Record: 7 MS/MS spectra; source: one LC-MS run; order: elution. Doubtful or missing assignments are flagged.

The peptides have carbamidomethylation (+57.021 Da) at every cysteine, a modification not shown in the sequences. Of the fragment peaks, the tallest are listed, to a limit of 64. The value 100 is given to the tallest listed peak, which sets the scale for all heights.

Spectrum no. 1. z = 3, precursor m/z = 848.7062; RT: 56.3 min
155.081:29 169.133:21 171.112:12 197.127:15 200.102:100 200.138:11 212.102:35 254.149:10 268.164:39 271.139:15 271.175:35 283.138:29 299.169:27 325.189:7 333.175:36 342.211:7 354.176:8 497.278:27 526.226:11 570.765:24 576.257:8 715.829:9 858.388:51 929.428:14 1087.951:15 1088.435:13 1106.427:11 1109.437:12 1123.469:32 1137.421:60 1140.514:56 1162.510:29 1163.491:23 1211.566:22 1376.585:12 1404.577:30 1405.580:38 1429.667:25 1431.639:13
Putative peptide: GAAVADDEEEGAPVAPNAPNAAGDAKD with a sodium ion in place of a proton (+21.982 Da); the site is not settled (40%)
Matched peaks: b3 (200.10); b12 (1137.42); y12 (1140.51); y9 (858.39); int APV (268.16); b15+i (1405.58); y3 (333.18); int PN (212.10); a4 (271.18); y23^2 (1123.47); b15 (1404.58); int APN (283.14); b4 (299.17); y12^2 (570.77); y13 (1211.57); int PV-CO (169.13); int PV (197.13); y22^2 (1087.95); y10 (929.43); a15 (1376.59); int AV (171.11); int PNAAGD (526.23); int AK (200.14); y6 (576.26); int APNA (354.18)

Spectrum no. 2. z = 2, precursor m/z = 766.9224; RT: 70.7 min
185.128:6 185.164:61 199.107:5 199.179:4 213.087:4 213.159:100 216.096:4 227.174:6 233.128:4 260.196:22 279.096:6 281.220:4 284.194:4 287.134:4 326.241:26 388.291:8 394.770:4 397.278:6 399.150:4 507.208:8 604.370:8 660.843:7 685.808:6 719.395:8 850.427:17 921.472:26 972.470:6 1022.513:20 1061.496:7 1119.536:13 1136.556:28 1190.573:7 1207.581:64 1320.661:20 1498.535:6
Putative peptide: ILVANTAMDTDKVK(me) (55%) / ILVANTAMDTDK(me)VK (20%)
The peaks do not settle the modification site.
Matched peaks (top candidate): int LV (213.16); y11 (1207.58); int LV-CO (185.16); y10 (1136.56); b3 (326.24); y8 (921.47); y2 (260.20); y9 (1022.51); y7 (850.43); y10-NH3 (1119.54); y3 (388.29); y5 (604.37); y6 (719.40); y11-NH3 (1190.57); b4 (397.28); b2 (227.17); int ANT (287.13); int NT (216.10); int LVA (284.19); a2 (199.18)

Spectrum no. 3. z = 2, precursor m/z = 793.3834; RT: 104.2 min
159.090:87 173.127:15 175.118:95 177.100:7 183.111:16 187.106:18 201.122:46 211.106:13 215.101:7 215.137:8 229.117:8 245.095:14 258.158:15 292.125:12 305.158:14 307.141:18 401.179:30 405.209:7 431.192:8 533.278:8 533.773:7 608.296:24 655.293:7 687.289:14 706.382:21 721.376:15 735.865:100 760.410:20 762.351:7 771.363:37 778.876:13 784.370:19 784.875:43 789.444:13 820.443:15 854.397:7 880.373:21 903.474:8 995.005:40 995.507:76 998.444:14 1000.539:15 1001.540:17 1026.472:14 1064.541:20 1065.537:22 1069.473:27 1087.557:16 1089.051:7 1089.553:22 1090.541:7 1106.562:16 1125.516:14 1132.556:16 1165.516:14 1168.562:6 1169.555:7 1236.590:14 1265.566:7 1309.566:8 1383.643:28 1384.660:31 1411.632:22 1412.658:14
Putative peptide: unknown

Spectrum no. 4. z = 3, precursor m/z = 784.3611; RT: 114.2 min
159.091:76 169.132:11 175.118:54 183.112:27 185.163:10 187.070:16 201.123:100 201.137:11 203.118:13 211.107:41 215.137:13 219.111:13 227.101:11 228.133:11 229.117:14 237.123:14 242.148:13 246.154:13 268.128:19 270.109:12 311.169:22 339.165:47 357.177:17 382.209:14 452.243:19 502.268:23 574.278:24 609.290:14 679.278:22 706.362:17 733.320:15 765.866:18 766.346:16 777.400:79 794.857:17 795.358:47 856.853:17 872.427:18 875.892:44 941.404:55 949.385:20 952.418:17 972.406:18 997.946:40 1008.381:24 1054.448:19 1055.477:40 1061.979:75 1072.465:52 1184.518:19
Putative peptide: EVGALMYVGQPEYDAGFAAGQR and a sodium ion in place of a proton (+21.982 Da), position not fixed by the fragments (40%)
Matched peaks: a2 (201.12); y8 (777.40); y20^2 (1061.98); y17^2 (941.40); y1 (175.12); b4-H2O (339.17); y16^2 (875.89); b2-H2O (211.11); y18^2 (997.95); y10 (1055.48); y5 (502.27); b5-H2O (452.24); b3-H2O (268.13); b4 (357.18); y7 (706.36); int DA (187.07); b2 (229.12); int VGQP (382.21); int GAL (242.15); int FA (219.11); int VGA (228.13)

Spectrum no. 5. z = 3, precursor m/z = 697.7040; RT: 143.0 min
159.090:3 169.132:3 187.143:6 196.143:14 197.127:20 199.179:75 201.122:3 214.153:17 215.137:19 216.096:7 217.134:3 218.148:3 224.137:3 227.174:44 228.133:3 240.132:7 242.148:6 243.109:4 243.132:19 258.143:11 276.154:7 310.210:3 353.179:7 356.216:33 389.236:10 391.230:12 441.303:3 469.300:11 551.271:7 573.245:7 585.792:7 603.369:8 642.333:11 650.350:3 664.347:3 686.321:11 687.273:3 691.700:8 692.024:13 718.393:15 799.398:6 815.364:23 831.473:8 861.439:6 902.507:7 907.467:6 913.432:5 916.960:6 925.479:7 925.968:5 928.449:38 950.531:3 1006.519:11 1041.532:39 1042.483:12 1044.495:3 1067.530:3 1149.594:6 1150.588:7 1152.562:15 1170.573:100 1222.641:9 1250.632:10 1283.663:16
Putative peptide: QIQNLALEEQAIDTILEK, carrying a sodium ion in place of a proton (+21.982 Da) at an undetermined site (40%)
Matched peaks: a2 (214.15); y6 (718.39); precursor-NH3^3 (692.02); y2-H2O (258.14); y3 (389.24); y5 (603.37); y7 (831.47); precursor-H2O^3 (691.70); y16^2 (925.48); y8 (902.51); y2 (276.15); b3-NH3 (353.18); y16-NH3^2 (916.96); y15^2 (861.44); b2 (242.15); b2-H2O (224.14); b6-H2O (650.35); b9-NH3 (1044.50)

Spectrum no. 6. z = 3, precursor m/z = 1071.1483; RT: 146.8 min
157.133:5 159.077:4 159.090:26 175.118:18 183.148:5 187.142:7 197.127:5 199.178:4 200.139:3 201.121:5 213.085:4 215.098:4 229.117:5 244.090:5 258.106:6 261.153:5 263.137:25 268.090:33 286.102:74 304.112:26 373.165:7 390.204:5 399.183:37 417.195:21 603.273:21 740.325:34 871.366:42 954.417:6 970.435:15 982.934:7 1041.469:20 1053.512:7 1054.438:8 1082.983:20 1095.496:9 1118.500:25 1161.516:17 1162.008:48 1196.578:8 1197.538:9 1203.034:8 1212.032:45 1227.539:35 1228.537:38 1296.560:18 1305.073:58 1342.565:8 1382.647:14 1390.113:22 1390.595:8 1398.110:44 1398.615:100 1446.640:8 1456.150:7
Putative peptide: DSTIWWTSAAESIQSLADGEAVMGSSYNGR and a sodium ion in place of a proton (+21.982 Da), position not fixed by the fragments (40%)
Matched peaks: y26^2+i (1398.62); b3-H2O (286.10); y25^2 (1305.07); y24^2 (1212.03); y26^2 (1398.11); y8 (871.37); y12+i (1228.54); b4-H2O (399.18); y12 (1227.54); y7 (740.33); b3 (304.11); imm. W (159.09); b5 (603.27); b4 (417.20); y10 (1041.47); y1 (175.12); y25-NH3^2 (1296.56); y23^2 (1161.52); y9 (970.44); y13 (1342.57); y24-H2O^2 (1203.03); int WW (373.17); int GEA (258.11); int SI (201.12); int ADG (244.09)

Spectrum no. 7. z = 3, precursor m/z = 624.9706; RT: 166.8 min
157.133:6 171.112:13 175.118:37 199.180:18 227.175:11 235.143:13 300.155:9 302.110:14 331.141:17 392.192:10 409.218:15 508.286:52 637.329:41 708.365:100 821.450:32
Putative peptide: AVCMISNSTAISEVFSR at M+1 (85%)
Modified residues: only the fixed ones | Order not fixed by the main ion series: A1-V2, M4-S12, F15-S16
Matched peaks: y4 (508.29); y5 (637.33); y1 (175.12); b3 (331.14); y3 (409.22); b2 (171.11); y3-NH3 (392.19)

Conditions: Cleaved with trypsin. The peptides were measured on Q Exactive.